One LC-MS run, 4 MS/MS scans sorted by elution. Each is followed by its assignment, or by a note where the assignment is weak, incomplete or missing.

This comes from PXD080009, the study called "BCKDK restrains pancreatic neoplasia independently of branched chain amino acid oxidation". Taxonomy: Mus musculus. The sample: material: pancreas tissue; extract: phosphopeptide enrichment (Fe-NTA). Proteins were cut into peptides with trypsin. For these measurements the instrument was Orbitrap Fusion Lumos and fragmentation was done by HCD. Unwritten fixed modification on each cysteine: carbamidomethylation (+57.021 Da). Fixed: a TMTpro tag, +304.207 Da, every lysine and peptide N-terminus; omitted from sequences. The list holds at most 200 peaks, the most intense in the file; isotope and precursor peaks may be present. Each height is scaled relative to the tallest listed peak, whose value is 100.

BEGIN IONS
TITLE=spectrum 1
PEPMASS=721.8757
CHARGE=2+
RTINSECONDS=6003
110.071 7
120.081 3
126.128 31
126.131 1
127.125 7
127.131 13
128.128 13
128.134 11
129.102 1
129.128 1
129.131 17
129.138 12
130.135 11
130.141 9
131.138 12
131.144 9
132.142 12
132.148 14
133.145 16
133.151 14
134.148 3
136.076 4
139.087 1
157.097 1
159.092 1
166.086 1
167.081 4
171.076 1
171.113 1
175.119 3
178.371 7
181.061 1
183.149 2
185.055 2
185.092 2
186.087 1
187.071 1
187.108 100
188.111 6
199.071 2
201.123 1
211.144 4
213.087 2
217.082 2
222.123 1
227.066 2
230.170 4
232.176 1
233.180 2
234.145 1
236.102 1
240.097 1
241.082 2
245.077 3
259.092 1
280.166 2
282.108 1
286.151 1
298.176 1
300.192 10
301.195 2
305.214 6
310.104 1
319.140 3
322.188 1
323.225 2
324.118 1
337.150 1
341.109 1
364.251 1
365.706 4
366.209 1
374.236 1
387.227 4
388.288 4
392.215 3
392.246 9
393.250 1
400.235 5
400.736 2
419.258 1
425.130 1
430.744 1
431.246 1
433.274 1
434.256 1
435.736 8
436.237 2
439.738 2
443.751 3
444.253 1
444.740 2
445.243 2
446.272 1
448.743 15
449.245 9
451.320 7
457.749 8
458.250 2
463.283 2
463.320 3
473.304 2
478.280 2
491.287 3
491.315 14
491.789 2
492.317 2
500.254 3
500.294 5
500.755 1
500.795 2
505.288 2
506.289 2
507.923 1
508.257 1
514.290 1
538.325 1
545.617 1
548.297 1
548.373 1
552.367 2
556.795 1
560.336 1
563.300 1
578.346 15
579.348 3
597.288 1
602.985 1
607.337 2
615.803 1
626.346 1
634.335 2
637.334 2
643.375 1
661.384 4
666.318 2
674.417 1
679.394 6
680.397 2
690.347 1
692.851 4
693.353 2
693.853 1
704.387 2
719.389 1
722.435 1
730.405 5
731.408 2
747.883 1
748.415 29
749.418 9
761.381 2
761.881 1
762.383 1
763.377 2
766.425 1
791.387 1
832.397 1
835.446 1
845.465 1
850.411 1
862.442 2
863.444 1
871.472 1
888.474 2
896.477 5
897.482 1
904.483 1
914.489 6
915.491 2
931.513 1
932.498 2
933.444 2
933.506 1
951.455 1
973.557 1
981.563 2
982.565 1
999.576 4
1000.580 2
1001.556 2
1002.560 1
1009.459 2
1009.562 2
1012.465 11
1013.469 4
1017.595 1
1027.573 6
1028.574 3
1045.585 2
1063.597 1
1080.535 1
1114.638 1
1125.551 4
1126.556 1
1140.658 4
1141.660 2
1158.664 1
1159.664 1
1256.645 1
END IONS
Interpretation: SVSTS(+79.97)PSILPA - 0.70; alternatively SVSTSPS(+79.97)ILPA - 0.30
The site of the modification is ambiguous.
Protein's organism: Mus musculus
Identified fragments, taking the likeliest candidate: 187.108 [y2] | 300.192 [y3] | 392.246 [b1] | 491.315 [b2] | 578.346 [b3] | 679.394 [b4] | 1256.645 [b9] | 473.304 [b2-H2O] | 560.336 [b3-H2O] | 661.384 [b4-H2O] | 748.415 [b5-H3PO4] | 845.465 [b6-H3PO4] | 932.498 [b7-H3PO4] | 1012.465 [b7-H2O] | 1045.585 [b8-H3PO4] | 1125.551 [b8-H2O] | 1158.664 [b9-H3PO4] | 364.251 [a1] | 463.320 [a2] | 157.097 [int(PS-CO)] | 167.081 [int(PS-H2O)] | 183.149 [int(LP-CO)] | 185.092 [int(PS)] | 201.123 [int(SI)] | 211.144 [int(LP)] | 280.166 [int(PSI-H2O)] | 298.176 [int(PSI)] | 305.214 [cleaved tag] | 126.128 [reporter ion] | 126.131 [reporter ion] | 127.125 [reporter ion] | 127.131 [reporter ion] | 128.128 [reporter ion] | 128.134 [reporter ion] | 129.128 [reporter ion] | 129.131 [reporter ion] | 129.138 [reporter ion] | 130.135 [reporter ion] | 130.141 [reporter ion] | 131.138 [reporter ion] | 131.144 [reporter ion] | 132.142 [reporter ion] | 132.148 [reporter ion] | 133.145 [reporter ion] | 133.151 [reporter ion] | 134.148 [reporter ion] | 188.111 [y2 13C] | 301.195 [y3 13C] | 393.250 [b1 13C] | 492.317 [b2 13C] | 579.348 [b3 13C] | 680.397 [b4 13C] | 749.418 [b5-H3PO4 13C] | 933.506 [b7-H3PO4 13C] | 1013.469 [b7-H2O 13C] | 1126.556 [b8-H2O 13C] | 1159.664 [b9-H3PO4 13C]

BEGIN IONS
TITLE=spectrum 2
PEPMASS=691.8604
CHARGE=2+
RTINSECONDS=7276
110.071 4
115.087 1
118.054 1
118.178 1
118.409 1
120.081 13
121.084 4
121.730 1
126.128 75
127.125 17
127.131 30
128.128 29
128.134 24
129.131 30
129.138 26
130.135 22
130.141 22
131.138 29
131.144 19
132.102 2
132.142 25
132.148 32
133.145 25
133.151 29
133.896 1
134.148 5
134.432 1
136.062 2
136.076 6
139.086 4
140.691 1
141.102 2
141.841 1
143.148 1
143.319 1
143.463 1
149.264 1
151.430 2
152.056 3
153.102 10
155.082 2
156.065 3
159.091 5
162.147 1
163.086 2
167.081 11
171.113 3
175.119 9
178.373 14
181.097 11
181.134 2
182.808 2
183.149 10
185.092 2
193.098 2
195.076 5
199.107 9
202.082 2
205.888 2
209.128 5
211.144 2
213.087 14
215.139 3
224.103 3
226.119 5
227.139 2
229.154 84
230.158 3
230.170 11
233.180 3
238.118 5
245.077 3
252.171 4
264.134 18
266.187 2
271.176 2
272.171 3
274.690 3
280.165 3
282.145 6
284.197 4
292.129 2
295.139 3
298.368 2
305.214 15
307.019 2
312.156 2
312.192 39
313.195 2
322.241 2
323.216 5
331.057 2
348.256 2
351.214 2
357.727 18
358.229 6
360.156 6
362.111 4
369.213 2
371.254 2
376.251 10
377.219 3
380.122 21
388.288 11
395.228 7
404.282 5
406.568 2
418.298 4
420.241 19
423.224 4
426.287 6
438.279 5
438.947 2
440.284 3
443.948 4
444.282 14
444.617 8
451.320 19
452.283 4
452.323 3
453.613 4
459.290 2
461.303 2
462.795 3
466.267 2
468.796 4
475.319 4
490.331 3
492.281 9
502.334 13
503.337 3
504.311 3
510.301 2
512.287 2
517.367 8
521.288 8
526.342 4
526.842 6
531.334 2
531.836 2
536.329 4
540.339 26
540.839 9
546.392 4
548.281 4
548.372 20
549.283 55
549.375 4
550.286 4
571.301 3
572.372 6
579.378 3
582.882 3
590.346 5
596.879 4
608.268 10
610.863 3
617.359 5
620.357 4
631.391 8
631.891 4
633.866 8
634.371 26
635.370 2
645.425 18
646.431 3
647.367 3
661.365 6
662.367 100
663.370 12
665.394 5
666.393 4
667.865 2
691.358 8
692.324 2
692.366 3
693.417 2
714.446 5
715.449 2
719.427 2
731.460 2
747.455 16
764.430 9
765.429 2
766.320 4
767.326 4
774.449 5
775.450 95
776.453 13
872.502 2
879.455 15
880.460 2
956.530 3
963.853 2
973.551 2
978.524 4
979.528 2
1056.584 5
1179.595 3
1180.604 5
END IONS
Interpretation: DEILPTT(+79.97)PI - 0.95
Theoretical neutral mass: 1381.7067 Da; Protein's organism: Mus musculus; Termini: one end was not made by the enzyme; Order taken from the database: P8-I9
Identified fragments: 229.154 [y2] | 608.268 [y5] | 420.241 [b1] | 549.283 [b2] | 662.367 [b3] | 775.450 [b4] | 872.502 [b5] | 973.551 [b6] | 211.144 [y2-H2O] | 312.192 [y3-H3PO4] | 1056.584 [b7-H3PO4] | 521.288 [a2] | 634.371 [a3] | 747.455 [a4] | 171.113 [int(PT-CO)] | 181.097 [int(PT-H2O)] | 199.107 [int(PT)] | 362.111 [int(PTT(+79.97)-H2O)] | 380.122 [int(PTT(+79.97))] | 305.214 [cleaved tag] | 126.128 [reporter ion] | 127.125 [reporter ion] | 127.131 [reporter ion] | 128.128 [reporter ion] | 128.134 [reporter ion] | 129.131 [reporter ion] | 129.138 [reporter ion] | 130.135 [reporter ion] | 130.141 [reporter ion] | 131.138 [reporter ion] | 131.144 [reporter ion] | 132.142 [reporter ion] | 132.148 [reporter ion] | 133.145 [reporter ion] | 133.151 [reporter ion] | 134.148 [reporter ion] | 230.158 [y2 13C] | 313.195 [y3-H3PO4 13C] | 550.286 [b2 13C] | 635.370 [a3 13C] | 663.370 [b3 13C] | 776.453 [b4 13C]

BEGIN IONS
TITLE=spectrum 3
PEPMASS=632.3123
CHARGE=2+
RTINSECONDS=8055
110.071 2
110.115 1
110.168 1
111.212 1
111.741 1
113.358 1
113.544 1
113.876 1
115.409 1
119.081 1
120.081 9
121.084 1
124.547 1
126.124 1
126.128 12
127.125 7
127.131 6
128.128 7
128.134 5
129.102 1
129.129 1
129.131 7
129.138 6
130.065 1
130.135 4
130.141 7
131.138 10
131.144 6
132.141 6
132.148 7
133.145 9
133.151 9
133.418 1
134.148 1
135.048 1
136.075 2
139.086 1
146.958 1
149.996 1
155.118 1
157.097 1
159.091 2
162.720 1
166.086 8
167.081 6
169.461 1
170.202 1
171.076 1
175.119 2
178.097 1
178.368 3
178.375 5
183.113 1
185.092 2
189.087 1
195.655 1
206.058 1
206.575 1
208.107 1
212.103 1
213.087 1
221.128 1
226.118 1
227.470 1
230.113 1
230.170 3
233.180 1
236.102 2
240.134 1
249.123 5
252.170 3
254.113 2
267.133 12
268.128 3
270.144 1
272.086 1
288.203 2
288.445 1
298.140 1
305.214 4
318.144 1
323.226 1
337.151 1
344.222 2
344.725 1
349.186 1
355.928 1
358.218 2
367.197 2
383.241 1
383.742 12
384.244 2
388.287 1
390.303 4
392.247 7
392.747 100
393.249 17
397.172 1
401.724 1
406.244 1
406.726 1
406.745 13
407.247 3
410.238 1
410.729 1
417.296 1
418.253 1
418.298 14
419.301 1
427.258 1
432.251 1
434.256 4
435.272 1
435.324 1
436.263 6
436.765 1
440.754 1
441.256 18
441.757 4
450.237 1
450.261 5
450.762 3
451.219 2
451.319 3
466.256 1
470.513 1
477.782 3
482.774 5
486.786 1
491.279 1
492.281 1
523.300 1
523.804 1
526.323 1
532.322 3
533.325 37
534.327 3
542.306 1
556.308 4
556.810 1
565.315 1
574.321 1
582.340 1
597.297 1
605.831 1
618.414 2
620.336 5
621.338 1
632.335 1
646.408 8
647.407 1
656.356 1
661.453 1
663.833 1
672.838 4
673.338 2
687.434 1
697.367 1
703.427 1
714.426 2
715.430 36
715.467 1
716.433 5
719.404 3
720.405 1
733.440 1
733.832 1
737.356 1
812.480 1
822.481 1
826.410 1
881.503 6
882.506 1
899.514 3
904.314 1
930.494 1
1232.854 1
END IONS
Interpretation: IDIS(+79.97)PSTF - 0.99
Theoretical neutral mass: 1262.6120 Da; Protein's organism: Mus musculus; Termini: one end was not made by the enzyme; Order taken from the database: P5-S6
Identified fragments: 166.086 [y1] | 267.133 [y2] | 451.219 [y4] | 418.298 [b1] | 533.325 [b2] | 646.408 [b3] | 249.123 [y2-H2O] | 715.430 [b4-H3PO4] | 812.480 [b5-H3PO4] | 899.514 [b6-H3PO4] | 390.303 [a1] | 618.414 [a3] | 120.081 [imm. F] | 305.214 [cleaved tag] | 126.124 [reporter ion] | 126.128 [reporter ion] | 127.125 [reporter ion] | 127.131 [reporter ion] | 128.128 [reporter ion] | 128.134 [reporter ion] | 129.129 [reporter ion] | 129.131 [reporter ion] | 129.138 [reporter ion] | 130.135 [reporter ion] | 130.141 [reporter ion] | 131.138 [reporter ion] | 131.144 [reporter ion] | 132.141 [reporter ion] | 132.148 [reporter ion] | 133.145 [reporter ion] | 133.151 [reporter ion] | 134.148 [reporter ion] | 121.084 [imm. F 13C] | 419.301 [b1 13C] | 534.327 [b2 13C] | 647.407 [b3 13C] | 716.433 [b4-H3PO4 13C]

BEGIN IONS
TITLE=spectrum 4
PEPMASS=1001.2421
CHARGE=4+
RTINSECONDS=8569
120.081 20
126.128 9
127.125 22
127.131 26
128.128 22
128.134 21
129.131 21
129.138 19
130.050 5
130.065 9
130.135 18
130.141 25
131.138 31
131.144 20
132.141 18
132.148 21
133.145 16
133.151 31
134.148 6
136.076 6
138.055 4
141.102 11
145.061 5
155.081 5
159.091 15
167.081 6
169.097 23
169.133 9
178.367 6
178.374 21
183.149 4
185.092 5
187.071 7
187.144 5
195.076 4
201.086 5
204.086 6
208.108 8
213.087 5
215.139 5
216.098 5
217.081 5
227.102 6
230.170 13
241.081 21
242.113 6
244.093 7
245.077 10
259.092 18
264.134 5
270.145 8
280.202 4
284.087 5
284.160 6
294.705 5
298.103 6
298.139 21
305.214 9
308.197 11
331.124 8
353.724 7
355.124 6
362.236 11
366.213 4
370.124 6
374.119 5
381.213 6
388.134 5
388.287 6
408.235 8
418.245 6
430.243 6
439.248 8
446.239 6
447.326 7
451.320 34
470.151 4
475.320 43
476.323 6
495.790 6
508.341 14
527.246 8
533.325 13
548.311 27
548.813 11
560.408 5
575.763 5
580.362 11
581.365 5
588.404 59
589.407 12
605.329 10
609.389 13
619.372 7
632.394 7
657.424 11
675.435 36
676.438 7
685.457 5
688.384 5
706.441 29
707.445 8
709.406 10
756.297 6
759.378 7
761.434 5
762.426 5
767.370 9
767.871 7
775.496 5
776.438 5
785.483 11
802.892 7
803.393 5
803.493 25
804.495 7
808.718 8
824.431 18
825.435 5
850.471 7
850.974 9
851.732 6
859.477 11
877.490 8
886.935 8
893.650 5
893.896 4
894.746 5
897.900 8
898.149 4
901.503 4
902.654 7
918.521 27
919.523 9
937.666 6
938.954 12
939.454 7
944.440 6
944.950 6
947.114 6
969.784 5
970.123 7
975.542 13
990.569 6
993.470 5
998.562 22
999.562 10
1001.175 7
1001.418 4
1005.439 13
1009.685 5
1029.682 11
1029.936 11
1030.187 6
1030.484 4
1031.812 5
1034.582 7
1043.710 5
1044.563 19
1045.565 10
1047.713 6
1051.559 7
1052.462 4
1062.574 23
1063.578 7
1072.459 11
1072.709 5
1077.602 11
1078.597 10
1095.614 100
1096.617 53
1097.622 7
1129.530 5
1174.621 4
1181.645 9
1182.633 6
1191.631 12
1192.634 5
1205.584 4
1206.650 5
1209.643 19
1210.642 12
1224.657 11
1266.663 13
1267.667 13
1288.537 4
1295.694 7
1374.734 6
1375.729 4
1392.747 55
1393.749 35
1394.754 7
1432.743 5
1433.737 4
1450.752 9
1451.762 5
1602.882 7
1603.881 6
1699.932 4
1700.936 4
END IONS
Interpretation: GLLSQNGSFGPS(+79.97)PVSGGECSPPLPAEPPGRPLSATLS - 0.50; alternatively GLLSQNGSFGPSPVSGGECS(+79.97)PPLPAEPPGRPLSATLS - 0.25; alternatively GLLSQNGSFGPSPVS(+79.97)GGECSPPLPAEPPGRPLSATLS - 0.05
The site of the modification is ambiguous.
Protein's organism: Mus musculus
Identified fragments, taking the likeliest candidate: 688.384 [y7] | 901.503 [y9] | 998.562 [y10] | 1095.614 [y11] | 548.311 [y11++] | 1224.657 [y12] | 1295.694 [y13] | 1392.747 [y14] | 1602.882 [y16] | 1699.932 [y17] | 850.471 [y17++] | 362.236 [b1] | 475.320 [b2] | 588.404 [b3] | 675.435 [b4] | 803.493 [b5] | 1077.602 [y11-H2O] | 1206.650 [y12-H2O] | 1374.734 [y14-H2O] | 657.424 [b4-H2O] | 785.483 [b5-H2O] | 1044.563 [b8-NH3] | 1191.631 [b9-NH3] | 447.326 [a2] | 560.408 [a3] | 775.496 [a5] | 244.093 [int(GGE)] | 284.160 [int(PVS)] | 298.139 [int(PAE)] | 308.197 [int(PPL)] | 331.124 [int(SGGE)] | 408.235 [int(PPGR)] | 527.246 [int(PVSGGE)] | 605.329 [int(PPLPAE)] | 120.081 [imm. F] | 305.214 [cleaved tag] | 126.128 [reporter ion] | 127.125 [reporter ion] | 127.131 [reporter ion] | 128.128 [reporter ion] | 128.134 [reporter ion] | 129.131 [reporter ion] | 129.138 [reporter ion] | 130.135 [reporter ion] | 130.141 [reporter ion] | 131.138 [reporter ion] | 131.144 [reporter ion] | 132.141 [reporter ion] | 132.148 [reporter ion] | 133.145 [reporter ion] | 133.151 [reporter ion] | 134.148 [reporter ion] | 476.323 [b2 13C] | 548.813 [y11++ 13C] | 589.407 [b3 13C] | 676.438 [b4 13C] | 804.495 [b5 13C] | 850.974 [y17++ 13C] | 999.562 [y10 13C] | 1045.565 [b8-NH3 13C] | 1078.597 [y11-H2O 13C] | 1096.617 [y11 13C] | 1097.622 [y11 13C2] | 1192.634 [b9-NH3 13C] | 1375.729 [y14-H2O 13C] | 1393.749 [y14 13C] | 1394.754 [y14 13C2] | 1603.881 [y16 13C] | 1700.936 [y17 13C]